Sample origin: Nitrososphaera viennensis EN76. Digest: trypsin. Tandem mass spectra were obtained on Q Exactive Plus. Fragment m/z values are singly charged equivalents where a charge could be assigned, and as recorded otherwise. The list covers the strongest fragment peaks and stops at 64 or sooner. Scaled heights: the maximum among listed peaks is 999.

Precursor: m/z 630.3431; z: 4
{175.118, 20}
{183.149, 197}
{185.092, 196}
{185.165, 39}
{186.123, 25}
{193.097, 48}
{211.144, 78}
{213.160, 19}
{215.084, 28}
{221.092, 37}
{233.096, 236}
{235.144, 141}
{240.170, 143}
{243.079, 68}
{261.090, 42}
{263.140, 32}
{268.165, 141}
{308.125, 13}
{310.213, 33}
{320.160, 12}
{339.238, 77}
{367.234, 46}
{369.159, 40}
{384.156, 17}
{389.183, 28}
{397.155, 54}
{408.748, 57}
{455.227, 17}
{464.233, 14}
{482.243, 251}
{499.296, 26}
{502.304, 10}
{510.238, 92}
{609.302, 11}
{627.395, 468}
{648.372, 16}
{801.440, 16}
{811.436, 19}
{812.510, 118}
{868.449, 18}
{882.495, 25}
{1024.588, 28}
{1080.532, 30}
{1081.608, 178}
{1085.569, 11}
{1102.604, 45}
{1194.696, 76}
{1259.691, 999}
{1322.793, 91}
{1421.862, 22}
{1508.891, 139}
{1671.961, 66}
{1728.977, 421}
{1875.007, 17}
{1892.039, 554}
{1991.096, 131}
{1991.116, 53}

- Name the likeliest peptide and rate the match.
  EMGPIVYGYSVKIGPDGKPQVRK
Probability correct: 99%

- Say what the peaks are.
  m/z 183.149: internal PI-CO
m/z 185.165: internal IV-CO
m/z 186.123: internal GK
m/z 193.097: internal YG-CO
m/z 211.144: internal PI
m/z 213.160: internal IV
m/z 221.092: internal YG
m/z 233.096: a2
m/z 235.144: internal VY-CO
m/z 243.079: b2-H2O
m/z 261.090: b2
m/z 263.140: internal VY
m/z 268.165: internal GPI
m/z 308.125: internal GYS
m/z 310.213: internal PIV
m/z 320.160: internal VYG
m/z 367.234: internal GPIV
m/z 384.156: internal YGY
m/z 397.155: b4-H2O
m/z 510.238: b5-H2O
m/z 609.302: b6-H2O
m/z 627.395: y5
m/z 812.510: y7
m/z 1024.588: y9
m/z 1081.608: y10
m/z 1194.696: y11
m/z 1322.793: y12
m/z 1421.862: y13
m/z 1508.891: y14
m/z 1671.961: y15
m/z 1728.977: y16
m/z 1875.007: y17-NH3
m/z 1892.039: y17
m/z 1991.116: y18

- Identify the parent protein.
  Heat shock protein Hsp20 (hsp20-4, A0A060HNB5), residues 60 to 82.

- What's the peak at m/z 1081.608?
  Peak m/z 1081.608 -> y10: the last 10 residues (GPDGKPQVRK), charge 1+.